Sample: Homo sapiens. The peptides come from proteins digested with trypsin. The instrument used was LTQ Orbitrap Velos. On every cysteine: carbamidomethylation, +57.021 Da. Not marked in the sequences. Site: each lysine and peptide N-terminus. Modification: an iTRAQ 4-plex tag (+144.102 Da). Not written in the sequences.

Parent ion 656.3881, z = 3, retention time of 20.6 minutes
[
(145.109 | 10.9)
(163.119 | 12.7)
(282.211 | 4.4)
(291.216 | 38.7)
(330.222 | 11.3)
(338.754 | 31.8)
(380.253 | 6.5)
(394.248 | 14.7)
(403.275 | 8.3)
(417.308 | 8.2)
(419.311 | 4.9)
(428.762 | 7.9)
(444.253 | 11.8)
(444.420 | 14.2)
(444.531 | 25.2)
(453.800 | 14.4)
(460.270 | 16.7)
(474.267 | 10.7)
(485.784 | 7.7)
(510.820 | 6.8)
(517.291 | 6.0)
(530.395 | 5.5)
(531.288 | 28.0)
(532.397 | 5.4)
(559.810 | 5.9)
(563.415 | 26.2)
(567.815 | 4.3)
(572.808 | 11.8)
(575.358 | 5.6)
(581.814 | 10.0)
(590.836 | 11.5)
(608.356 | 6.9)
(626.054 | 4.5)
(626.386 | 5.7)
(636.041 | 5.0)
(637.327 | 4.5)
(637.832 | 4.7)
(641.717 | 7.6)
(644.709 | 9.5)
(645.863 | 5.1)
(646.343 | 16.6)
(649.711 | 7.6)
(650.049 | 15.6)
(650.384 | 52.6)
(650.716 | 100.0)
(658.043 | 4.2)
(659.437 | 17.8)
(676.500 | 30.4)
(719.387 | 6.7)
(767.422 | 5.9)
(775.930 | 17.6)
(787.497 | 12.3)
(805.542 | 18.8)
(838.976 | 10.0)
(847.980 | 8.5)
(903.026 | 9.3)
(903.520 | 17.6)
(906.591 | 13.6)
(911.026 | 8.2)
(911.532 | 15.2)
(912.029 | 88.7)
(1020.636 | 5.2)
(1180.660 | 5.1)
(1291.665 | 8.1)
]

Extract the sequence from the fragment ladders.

For the precursor at m/z 656.3881 in charge state 3+, the neutral mass is 1966.142 Da.

From the C-terminus, the y series, with water plus one proton (19.018) as its origin:
y1 291.216: +272.198 = K(+144.10)
y2 563.415: +272.199 = K(+144.10)
y3 676.500: +113.085 = L/I
y4 805.542: +129.042 = E
y5 906.591: +101.049 = T
y6 1020.636: +114.045 = N
y7 1180.660: +160.024 = C(+57.02)
Spacing between the final y ion and MH+: 786.49 = an unread stretch

In the b series, reading runs from the N-terminus and begins at a proton (1.007):
b1 417.308: +416.301 = K(+144.10) with the terminal +144.10
b2 530.395: +113.087 = L/I
b3 659.437: +129.042 = E
b4 787.497: +128.060 = Q
b(n) 1291.665: +504.168 = an unread stretch
The last b ion falls 657.47 short of MH+ minus water, which corresponds to an unread stretch

Calculated mass 1966.137 Da; matched peptide KLEQCNTELKK. Telling L from I takes more than these masses.

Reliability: 0.99
Identified fragments: precursor-NH3+++ = 650.716 | precursor-H2O+++ = 650.384 | y_1 = 291.216 | y_3++ = 338.754 | y_3 = 676.500 | b_6++ = 531.288 | y_2 = 563.415 | y_4 = 805.542 | b_3 = 659.437 | y_10++ = 775.930 | b_4++ = 394.248 | y_5++ = 453.800 | y_5 = 906.591 | b_4 = 787.497 | b_7-H2O++ = 572.808 | y_7++ = 590.836 | b_3++ = 330.222 | tag ion = 145.109 | b_5++ = 474.267 | b_10++ = 838.976 | b_7++ = 581.814 | y_4++ = 403.275 | b_1 = 417.308 | b_8 = 1291.665 | y_6++ = 510.820 | y_9++ = 719.387 | y_10-NH3++ = 767.422 | b_2 = 530.395 | y_6 = 1020.636 | y_7 = 1180.660 | y_8-H2O++ = 645.863 | b_8-H2O++ 13C = 637.832 | b_8-H2O++ = 637.327 | y_2++ = 282.211